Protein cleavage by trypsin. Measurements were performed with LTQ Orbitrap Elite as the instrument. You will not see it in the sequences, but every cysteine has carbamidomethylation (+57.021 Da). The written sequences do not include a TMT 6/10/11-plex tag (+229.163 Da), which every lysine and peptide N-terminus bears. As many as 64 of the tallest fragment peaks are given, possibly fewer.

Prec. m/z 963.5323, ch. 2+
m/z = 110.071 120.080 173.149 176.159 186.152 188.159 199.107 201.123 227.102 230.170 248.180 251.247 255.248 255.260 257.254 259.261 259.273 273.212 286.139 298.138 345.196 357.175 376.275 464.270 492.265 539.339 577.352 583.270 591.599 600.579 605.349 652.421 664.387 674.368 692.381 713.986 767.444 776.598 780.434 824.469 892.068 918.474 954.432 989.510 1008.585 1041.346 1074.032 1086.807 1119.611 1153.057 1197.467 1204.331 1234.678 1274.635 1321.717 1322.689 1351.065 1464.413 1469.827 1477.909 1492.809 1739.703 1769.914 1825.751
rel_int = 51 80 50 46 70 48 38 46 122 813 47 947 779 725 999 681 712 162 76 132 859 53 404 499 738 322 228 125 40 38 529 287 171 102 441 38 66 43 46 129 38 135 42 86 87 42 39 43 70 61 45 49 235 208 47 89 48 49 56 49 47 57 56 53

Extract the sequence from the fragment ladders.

From precursor m/z 963.5323 and charge 2+, the neutral mass comes to 1925.050 Da.

y ions, from the C-terminus, starting at water plus a proton (19.018):
y1 376.275: +357.257 = K(+229.16)
y2 539.339: +163.064 = Y
y3 652.421: +113.082 = L/I
y4 767.444: +115.023 = D
y5 824.469: +57.025 = G
y7 1008.585: +184.116 = a gap that could be A + L/I
y9 1234.678: +226.093 = a gap that could be E + P
y10 1321.717: +87.039 = S
MH+ exceeds the last y ion by 604.34, corresponding to a gap, not read here

b series (read from the N-terminus; start 1.007, a proton):
b1 345.196: +344.189 = D with the terminal +229.16
b2 492.265: +147.069 = F
b3 605.349: +113.084 = L/I
b4 692.381: +87.032 = S
b6 918.474: +226.093 = a gap that could be E + P
b7 989.510: +71.036 = A
b? 1274.635: +285.125 = a gap that could be E + R
From the final b ion to the whole peptide (MH+ minus water): 633.41 = a gap, not read here

Between the cleavages of b 989.510 and y 824.469, by the precursor mass: 113.09 = L/I

So far the sequence reads DFLS(226.093 Da)ALGDLYK, with masses in place of the unread parts. L = Leu or Ile.

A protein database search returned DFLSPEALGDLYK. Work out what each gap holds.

Gap 226.093 -> PE (226.095)
Peptide mass: 1925.055 Da (calculated).

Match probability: 0.99
Peak labels: {"immonium F": 120.08, "internal PE-CO": 199.11, "internal LS": 201.12, "internal PE": 227.10, "intact tag": 230.17, "internal LGD": 286.14, "internal PEA": 298.14, "b1": 345.20, "internal ALGD": 357.18, "y1": 376.28, "a2": 464.27, "b2": 492.27, "y2": 539.34, "a3": 577.35, "internal PEALGD": 583.27, "b3": 605.35, "y3": 652.42, "a4": 664.39, "b4-H2O": 674.37, "b4": 692.38, "y4": 767.44, "y5": 824.47, "b6": 918.47, "b7": 989.51, "y7": 1008.59, "y8-H2O": 1119.61, "y9": 1234.68, "b10": 1274.64, "y10": 1321.72}